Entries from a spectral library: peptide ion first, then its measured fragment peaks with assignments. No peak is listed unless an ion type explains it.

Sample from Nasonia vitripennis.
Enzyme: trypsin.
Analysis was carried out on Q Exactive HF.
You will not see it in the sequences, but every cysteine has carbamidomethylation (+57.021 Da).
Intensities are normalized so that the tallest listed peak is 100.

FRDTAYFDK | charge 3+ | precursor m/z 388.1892
#1 84.08|52% [K-NH3 immonium]
#2 120.08|83% [F immonium]
#3 129.10|88% [y1-H2O]
#4 130.09|28% [y1-NH3]
#5 136.08|100% [Y immonium]
#6 147.11|60% [y1]
#7 262.14|38% [y2]
#8 409.21|38% [y3]
#9 502.24|12% [b4-H2O]
#10 520.25|30% [b4]
#11 563.29|18% [a5]
#12 572.27|28% [y4]
#13 591.29|30% [b5]
How sure: 99%

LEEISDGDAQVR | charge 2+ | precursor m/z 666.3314
#1 101.07|22% [Q immonium]
#2 102.06|26% [E immonium]
#3 175.12|69% [y1]
#4 215.14|75% [a2]
#5 243.13|85% [b2]
#6 372.18|62% [b3]
#7 473.28|30% [y4]
#8 645.33|44% [y6]
#9 657.32|30% [prec-H2O++]
#10 760.35|27% [y7]
#11 847.39|100% [y8]
#12 960.47|35% [y9]
#13 1089.51|37% [y10]
How sure: 90%